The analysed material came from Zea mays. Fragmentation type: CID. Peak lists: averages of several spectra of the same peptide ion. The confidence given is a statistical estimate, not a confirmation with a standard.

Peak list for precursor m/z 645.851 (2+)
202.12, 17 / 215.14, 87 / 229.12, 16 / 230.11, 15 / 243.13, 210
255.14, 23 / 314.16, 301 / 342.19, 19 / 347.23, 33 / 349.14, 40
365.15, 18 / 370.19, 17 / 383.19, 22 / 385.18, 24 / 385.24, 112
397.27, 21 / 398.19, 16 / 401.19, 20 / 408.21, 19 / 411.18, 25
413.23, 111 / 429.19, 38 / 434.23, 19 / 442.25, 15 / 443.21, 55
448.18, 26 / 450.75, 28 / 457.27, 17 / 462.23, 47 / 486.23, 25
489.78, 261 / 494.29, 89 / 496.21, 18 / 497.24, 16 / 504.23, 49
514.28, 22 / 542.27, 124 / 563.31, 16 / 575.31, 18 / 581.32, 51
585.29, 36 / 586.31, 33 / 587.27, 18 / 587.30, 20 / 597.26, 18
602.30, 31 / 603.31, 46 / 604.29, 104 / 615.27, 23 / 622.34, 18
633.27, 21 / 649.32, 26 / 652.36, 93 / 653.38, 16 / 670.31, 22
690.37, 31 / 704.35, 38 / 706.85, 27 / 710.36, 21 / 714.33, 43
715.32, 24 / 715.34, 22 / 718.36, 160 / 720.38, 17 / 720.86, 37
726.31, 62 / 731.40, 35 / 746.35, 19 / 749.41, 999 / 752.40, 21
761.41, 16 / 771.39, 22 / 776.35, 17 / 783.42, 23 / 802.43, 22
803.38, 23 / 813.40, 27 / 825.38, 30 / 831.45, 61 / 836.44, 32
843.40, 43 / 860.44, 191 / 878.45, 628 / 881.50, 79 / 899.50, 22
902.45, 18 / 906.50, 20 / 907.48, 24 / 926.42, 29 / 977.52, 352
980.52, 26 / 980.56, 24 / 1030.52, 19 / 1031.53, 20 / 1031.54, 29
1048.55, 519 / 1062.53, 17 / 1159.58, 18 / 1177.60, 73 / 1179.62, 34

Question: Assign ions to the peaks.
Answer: 347.23: y(3) +TVK, 494.29: y(4) +F, 581.32: y(5) +S, 652.36: y(6) +A, 749.41: y(7) +P, 878.45: y(8) +E, 977.52: y(9) +V, 1048.55: y(10) +A, 1177.60: y(11) +E, 243.13: b(2) +IE, 314.16: b(3) +A, 413.23: b(4) +V, 542.27: b(5) +E, 710.36: b(7) +PA, 563.31: y(5)-H2O, 731.40: y(7)-H2O, 860.44: y(8)-H2O, 1031.53: y(10)-NH3, 1159.58: y(11)-H2O, 215.14: a(2), 385.24: a(4), 514.28: a(5), 229.12: internal VE, 429.19: internal EAVE, 504.23: internal PASFT, 603.31: internal PASFTV

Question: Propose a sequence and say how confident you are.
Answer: IEAVEPASFTVK
How sure: firm, 99%

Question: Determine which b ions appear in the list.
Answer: b2, b3, b4, b5 and b7.